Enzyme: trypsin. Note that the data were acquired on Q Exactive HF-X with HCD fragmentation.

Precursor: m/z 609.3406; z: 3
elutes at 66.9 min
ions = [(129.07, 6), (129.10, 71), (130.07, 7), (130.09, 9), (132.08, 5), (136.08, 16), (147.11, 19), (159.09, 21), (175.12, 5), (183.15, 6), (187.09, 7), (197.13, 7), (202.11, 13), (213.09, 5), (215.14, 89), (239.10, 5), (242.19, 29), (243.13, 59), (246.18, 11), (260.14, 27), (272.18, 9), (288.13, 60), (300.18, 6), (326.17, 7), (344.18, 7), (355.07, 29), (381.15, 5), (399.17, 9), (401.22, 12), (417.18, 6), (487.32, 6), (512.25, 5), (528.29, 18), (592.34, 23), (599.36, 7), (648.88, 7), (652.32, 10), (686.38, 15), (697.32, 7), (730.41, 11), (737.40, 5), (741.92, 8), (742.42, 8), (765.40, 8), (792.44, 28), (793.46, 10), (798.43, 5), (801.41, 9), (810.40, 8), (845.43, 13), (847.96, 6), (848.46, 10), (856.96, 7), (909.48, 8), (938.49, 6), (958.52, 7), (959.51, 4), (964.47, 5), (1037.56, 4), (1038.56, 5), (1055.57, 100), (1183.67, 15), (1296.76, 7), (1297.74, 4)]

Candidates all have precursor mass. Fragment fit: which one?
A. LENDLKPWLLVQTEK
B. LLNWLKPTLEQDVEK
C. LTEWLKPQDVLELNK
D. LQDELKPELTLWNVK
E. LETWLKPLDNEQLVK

Answer: E
A count of matched b and y ions gives 4 for A, 2 for B, 12 for C, 3 for D and 17 for E.

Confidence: 0.99
Fragment assignments:
129.10: y1-H2O
130.09: y1-NH3
147.11: y1
159.09: immonium W
215.14: a2
242.19: int. LK
243.13: b2
246.18: y2
260.14: int. TW-CO
288.13: int. TW
300.18: y5-NH3(2+)
326.17: b3-H2O
344.18: b3
399.17: int. ETW-H2O
401.22: int. TWL
417.18: int. ETW
487.32: y4
512.25: b4-H2O
528.29: y9(2+)
592.34: y10(2+)
648.88: y11(2+)
730.41: y6
741.92: y12(2+)
742.42: y12(2+) isotope
792.44: y13(2+)
845.43: y7
847.96: y14-H2O(2+)
848.46: y14-NH3(2+)
856.96: y14(2+)
958.52: y8
1037.56: y9-H2O
1038.56: y9-H2O isotope
1055.57: y9
1183.67: y10
1296.76: y11